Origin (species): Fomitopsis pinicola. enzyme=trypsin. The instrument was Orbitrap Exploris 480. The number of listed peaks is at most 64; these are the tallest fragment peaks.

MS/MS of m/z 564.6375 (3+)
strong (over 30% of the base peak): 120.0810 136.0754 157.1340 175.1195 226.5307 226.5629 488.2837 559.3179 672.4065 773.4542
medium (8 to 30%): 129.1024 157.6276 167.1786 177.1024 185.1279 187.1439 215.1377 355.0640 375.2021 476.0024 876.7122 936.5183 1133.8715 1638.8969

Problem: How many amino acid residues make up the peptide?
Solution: Residue count: 16.

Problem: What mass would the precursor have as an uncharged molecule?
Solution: Applying (m/z − 1.00728) × 3 yields 1690.891 Da.

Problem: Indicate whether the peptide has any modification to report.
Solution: No modifications to list.

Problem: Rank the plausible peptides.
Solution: ALENGATVYTLALAER
Confidence: secure, 99%

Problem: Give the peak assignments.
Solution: 175.12 y1 +R, 375.20 y3 +AE, 488.28 y4 +L, 559.32 y5 +A, 672.41 y6 +L, 773.45 y7 +T, 936.52 y8 +Y, 185.13 b2 +AL, 157.13 a2, 187.14 TL-CO internal, 215.14 TL internal, 136.08 imm(Y)

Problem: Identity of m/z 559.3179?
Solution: The peak at m/z 559.3179 is the ion y5, which here means the last 5 residues (ALAER), charge 1+.

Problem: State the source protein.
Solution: Dolichyl-diphosphooligosaccharide--protein glycosyltransferase subunit 1 (DAEQUDRAFT_186186, A0A165U1T5, Daedalea quercina), residues 53 to 68; the same sequence is also encoded elsewhere (other genes: 1).

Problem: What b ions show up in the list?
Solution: b2.